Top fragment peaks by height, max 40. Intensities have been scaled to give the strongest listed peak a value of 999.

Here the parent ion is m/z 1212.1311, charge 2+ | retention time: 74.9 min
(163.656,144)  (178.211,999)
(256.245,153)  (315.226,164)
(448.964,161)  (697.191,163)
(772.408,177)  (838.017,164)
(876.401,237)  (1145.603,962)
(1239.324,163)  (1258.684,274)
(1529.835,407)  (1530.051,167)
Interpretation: GLSYSDATVGTILPLYSPNLWR
Estimated probability: 60%
Annotated peaks: y6 772.408, b9-H2O 876.401, y9 1145.603, y10 1258.684, y13 1529.835

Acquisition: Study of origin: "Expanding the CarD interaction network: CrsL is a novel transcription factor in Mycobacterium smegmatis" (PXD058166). Sample source (organism): Mycolicibacterium smegmatis. FLAG pull-downs were used to find interaction partners of the essential transcription factor CarD and of ApeB in Mycobacterium smegmatis. Eluates from CarD-FLAG, ApeB-FLAG and untagged wild-type strains were analysed at exponential and stationary growth phase, one run each. Conditions of this sample: material: cells; genotype: ApeB-FLAG; treatment: anhydrotetracycline induction; dose: 10 ng/mL anhydrotetracycline; time: stationary phase (24 h); medium: Middlebrook 7H9 with 0.2% glycerol and 0.05% Tween 80; extract: anti-FLAG immunoprecipitation eluate. The digesting enzyme was trypsin. The instrument in this experiment was Orbitrap Fusion Lumos; ions were fragmented by HCD.